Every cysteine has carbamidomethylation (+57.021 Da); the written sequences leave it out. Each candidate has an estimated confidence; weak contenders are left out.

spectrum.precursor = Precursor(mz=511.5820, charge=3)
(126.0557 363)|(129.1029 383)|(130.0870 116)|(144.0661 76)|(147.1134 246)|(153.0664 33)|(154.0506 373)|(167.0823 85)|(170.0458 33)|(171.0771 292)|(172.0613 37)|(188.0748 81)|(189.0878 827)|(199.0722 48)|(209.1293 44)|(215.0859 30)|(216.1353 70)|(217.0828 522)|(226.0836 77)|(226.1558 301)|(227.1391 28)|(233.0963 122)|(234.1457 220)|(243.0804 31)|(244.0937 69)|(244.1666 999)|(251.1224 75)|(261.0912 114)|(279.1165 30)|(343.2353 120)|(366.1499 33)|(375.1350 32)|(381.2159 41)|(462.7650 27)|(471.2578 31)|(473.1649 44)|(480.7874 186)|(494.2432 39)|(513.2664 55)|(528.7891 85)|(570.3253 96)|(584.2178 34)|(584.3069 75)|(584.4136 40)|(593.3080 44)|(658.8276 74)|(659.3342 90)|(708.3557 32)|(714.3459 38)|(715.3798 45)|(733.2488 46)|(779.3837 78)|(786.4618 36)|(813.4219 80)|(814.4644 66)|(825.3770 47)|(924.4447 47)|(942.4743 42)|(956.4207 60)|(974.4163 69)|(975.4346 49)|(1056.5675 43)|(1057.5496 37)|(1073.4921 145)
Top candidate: SEMENENDKIVPK - almost certain
Share of listed intensity explained: 59%
Backbone bonds with an ion: 7 of 12
Species: Homo sapiens
Neutral mass: 1531.724 Da
Peak annotations:
(126.0557 363) <n/a>|(129.1029 383) <y(1)-H2O>|(130.0870 116) <y(1)-NH3>|(144.0661 76) <n/a>|(147.1134 246) <y(1)>|(153.0664 33) <n/a>|(154.0506 373) <n/a>|(167.0823 85) <n/a>|(170.0458 33) <n/a>|(171.0771 292) <n/a>|(172.0613 37) <n/a>|(188.0748 81) <n/a>|(189.0878 827) <a(2)>|(199.0722 48) <b(2)-H2O>|(209.1293 44) <n/a>|(215.0859 30) <n/a>|(216.1353 70) <n/a>|(217.0828 522) <b(2)>|(226.0836 77) <internal EN-H2O>|(226.1558 301) <y(2)-H2O>|(227.1391 28) <y(2)-NH3>|(233.0963 122) <internal EM-CO>|(234.1457 220) <n/a>|(243.0804 31) <internal EM-H2O>|(244.0937 69) <internal EN>|(244.1666 999) <y(2)>|(251.1224 75) <n/a>|(261.0912 114) <internal EM>|(279.1165 30) <n/a>|(343.2353 120) <y(3)>|(366.1499 33) <n/a>|(375.1350 32) <internal MEN>|(381.2159 41) <n/a>|(462.7650 27) <y(8)-H2O^2>|(471.2578 31) <internal NDKI>|(473.1649 44) <internal NEND>|(480.7874 186) <n/a>|(494.2432 39) <n/a>|(513.2664 55) <n/a>|(528.7891 85) <y(9)^2>|(570.3253 96) <n/a>|(584.2178 34) <n/a>|(584.3069 75) <y(10)-H2O^2>|(584.4136 40) <y(5)>|(593.3080 44) <y(10)^2>|(658.8276 74) <y(11)^2>|(659.3342 90) <y(11)^2 iso1>|(708.3557 32) <n/a>|(714.3459 38) <y(12)-H2O^2>|(715.3798 45) <n/a>|(733.2488 46) <n/a>|(779.3837 78) <n/a>|(786.4618 36) <n/a>|(813.4219 80) <n/a>|(814.4644 66) <n/a>|(825.3770 47) <n/a>|(924.4447 47) <n/a>|(942.4743 42) <n/a>|(956.4207 60) <n/a>|(974.4163 69) <n/a>|(975.4346 49) <n/a>|(1056.5675 43) <y(9)>|(1057.5496 37) <n/a>|(1073.4921 145) <n/a>

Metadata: The sample was taken from Homo sapiens. Fragmentation method: HCD.